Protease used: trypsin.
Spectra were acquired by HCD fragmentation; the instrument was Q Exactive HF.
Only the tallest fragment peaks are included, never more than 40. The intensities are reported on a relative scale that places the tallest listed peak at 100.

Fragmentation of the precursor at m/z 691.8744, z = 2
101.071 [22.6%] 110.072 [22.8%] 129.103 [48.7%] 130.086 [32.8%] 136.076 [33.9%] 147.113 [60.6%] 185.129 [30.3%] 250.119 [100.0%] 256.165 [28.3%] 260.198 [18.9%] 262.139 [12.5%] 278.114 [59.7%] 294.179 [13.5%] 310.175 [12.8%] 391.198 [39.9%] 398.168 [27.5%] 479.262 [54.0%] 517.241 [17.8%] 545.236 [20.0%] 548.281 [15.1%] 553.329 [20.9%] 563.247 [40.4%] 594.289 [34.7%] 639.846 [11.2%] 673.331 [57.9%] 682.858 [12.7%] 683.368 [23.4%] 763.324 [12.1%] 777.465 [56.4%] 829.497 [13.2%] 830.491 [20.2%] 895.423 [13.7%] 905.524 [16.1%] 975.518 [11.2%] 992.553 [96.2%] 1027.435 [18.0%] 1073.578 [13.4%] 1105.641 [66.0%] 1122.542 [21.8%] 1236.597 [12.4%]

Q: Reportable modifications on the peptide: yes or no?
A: No, none to report.

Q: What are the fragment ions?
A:
ion	m/z
y1+	147.11
y2+	310.18
y6+	777.47
y7+	905.52
y8+	992.55
y9+	1105.64
y9++	553.33
b2+	278.11
b3+	391.20
b9+	1073.58
y1-H2O+	129.10
y1-NH3+	130.09
y8-NH3+	975.52
a2+	250.12
precursor-NH3++	683.37
immonium Q	101.07
immonium Y	136.08

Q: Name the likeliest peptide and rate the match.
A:
#1 NYLSQPRLTYK (firm)

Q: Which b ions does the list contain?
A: b2, b3 and b9.